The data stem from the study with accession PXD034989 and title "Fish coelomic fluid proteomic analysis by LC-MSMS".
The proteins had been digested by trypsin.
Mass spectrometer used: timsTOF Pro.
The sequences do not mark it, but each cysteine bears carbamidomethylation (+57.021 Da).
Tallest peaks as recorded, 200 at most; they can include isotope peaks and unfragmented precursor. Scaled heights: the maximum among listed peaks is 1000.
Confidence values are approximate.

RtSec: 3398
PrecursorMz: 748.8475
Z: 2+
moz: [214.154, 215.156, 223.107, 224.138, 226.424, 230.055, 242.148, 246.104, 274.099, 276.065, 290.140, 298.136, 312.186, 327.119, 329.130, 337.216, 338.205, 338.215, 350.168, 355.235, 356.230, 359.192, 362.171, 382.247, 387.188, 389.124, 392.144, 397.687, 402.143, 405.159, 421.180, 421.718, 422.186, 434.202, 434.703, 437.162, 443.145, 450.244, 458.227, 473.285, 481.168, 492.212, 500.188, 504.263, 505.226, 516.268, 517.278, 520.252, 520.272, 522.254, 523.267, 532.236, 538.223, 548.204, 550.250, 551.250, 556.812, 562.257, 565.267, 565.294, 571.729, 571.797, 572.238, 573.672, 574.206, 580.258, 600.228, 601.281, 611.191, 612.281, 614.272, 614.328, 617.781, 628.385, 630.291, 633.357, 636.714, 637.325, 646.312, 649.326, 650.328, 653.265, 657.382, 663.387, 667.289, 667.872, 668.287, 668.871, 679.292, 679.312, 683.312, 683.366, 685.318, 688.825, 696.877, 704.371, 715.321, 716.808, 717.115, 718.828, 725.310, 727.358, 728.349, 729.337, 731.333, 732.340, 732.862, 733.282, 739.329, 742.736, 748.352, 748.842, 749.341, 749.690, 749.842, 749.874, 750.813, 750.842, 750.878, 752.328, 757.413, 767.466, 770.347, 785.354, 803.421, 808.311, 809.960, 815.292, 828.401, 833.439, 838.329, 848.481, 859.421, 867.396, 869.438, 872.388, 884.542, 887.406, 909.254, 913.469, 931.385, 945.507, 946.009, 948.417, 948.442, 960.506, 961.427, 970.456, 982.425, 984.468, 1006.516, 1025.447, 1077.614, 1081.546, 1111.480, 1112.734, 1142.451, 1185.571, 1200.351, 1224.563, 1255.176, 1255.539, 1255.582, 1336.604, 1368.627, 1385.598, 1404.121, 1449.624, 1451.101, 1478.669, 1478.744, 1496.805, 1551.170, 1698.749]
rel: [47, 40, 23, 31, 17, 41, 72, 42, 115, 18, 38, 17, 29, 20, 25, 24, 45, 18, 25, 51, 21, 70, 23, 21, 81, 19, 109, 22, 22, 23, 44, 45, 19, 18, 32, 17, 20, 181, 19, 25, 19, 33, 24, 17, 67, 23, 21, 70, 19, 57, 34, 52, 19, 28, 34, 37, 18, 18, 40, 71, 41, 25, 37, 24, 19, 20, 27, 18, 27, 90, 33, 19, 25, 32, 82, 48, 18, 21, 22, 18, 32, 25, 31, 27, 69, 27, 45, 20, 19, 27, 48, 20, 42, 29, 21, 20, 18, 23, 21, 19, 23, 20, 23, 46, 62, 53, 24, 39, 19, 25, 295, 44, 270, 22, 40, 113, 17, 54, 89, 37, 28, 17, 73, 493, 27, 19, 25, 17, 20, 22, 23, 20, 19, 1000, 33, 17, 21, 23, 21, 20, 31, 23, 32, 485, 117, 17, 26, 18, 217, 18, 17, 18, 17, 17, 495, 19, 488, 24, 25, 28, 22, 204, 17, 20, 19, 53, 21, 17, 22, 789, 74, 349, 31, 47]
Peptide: QLICDPSYVMDR
ID confidence: 0.99
Modified residues: only the fixed ones; Monoisotopic mass: 1495.6799 Da; Intensity explained: 27%; Bond coverage: 10 of 11; Precursor neutral mass: 1495.680 Da; Residues the ladder does not order: D11-R12
Ions assigned:
867.396	y(7)
1142.451	y(9)
982.425	y(8)
1255.539	y(10)
612.281	b(5)-18
630.291	b(5)
770.347	y(6)
242.148	b(2)
520.252	y(4)
355.235	b(3)
683.312	y(5)
214.154	a(2)
338.205	b(3)-17
421.180	y(3)
748.842	p^2
571.729	y(9)^2
290.140	y(2)
752.328	y(6)-18
224.138	b(2)-18
350.168	int SYV
337.216	b(3)-18
422.186	y(3)+i
1368.627	y(11)
434.202	y(7)^2